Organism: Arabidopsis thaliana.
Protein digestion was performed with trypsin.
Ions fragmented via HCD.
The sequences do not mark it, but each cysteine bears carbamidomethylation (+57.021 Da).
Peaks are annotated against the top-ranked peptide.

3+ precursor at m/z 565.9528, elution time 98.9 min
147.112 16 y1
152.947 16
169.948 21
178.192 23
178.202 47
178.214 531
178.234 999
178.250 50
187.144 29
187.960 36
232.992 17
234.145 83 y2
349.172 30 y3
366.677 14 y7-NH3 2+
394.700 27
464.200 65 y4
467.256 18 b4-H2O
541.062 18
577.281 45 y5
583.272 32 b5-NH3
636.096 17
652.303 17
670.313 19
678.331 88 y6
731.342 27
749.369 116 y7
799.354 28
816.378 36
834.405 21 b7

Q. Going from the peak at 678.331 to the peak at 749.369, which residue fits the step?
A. The separation is 71.038, consistent with alanine (A) at residue mass 71.037.

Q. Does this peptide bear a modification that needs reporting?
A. The answer is no.

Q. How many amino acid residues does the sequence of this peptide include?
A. Its length is 15 residues.

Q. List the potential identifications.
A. QDKLDSFLATIDDSK [near certain, 99%]

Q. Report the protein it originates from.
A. Ribosome biogenesis protein BOP1 homolog (BOP1, F4IH25), residues 178 to 192; the same sequence is also encoded elsewhere (other genes: 4).

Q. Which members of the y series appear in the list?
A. y1, y2, y3, y4, y5, y6 and y7.